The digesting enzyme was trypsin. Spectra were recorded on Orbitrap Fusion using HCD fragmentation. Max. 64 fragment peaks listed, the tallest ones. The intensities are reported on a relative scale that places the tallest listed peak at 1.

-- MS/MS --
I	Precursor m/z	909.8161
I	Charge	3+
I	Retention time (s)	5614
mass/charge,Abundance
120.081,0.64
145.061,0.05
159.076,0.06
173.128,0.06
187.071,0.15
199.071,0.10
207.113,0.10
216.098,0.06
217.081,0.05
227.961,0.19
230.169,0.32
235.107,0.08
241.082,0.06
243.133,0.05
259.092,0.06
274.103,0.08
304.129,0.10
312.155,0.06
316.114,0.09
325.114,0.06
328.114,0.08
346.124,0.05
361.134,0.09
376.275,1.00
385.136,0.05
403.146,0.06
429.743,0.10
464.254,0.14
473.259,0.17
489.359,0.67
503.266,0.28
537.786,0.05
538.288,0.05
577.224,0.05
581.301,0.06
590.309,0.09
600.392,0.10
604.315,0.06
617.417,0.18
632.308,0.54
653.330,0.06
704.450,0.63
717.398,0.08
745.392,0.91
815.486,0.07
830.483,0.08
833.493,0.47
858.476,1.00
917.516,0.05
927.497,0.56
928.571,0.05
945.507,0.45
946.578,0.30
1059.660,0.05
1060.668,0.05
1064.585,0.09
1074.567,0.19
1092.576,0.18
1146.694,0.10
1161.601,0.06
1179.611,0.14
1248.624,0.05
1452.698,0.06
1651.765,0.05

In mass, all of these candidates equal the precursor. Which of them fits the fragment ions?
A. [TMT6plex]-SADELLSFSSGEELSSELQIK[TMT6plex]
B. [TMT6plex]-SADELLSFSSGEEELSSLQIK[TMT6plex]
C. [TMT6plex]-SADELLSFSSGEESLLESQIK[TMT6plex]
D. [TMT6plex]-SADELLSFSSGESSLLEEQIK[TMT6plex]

Selected: C, [TMT6plex]-SADELLSFSSGEESLLESQIK[TMT6plex]. A count of matched b and y ions gives 13 for A, 12 for B, 16 for C and 11 for D.

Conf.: near certain, 99%
Peak annotations:
858.476	b(6)
376.275	y(1)
745.392	b(5)
489.359	y(2)
120.081	F immonium
704.450	y(4)
927.497	b(7)-18
632.308	b(4)
833.493	y(5)
945.507	b(7)
230.169	tag ion
946.578	y(6)
503.266	b(3)
1074.567	b(8)-18
617.417	y(3)
1092.576	b(8)
187.071	internal AD
1179.611	b(9)
207.113	internal SF-28
600.392	y(3)-17
1146.694	y(8)
199.071	internal ES-18
316.114	internal ADE
1064.585	a(8)
361.134	internal SSGE
235.107	internal SF
717.398	a(5)
274.103	internal SGE
830.483	a(6)
328.114	internal EES-18
815.486	y(5)-18
403.146	internal SGEE
604.315	a(4)
1452.698	b(12)
216.098	internal SQ
1161.601	b(9)-18
241.082	internal EE-18
159.076	internal AD-28
259.092	internal EE
1060.668	y(7) 13C
1059.660	y(7)
1248.624	b(10)-18
243.133	internal EL
217.081	internal ES
917.516	a(7)
928.571	y(6)-18
145.061	internal SG
346.124	internal EES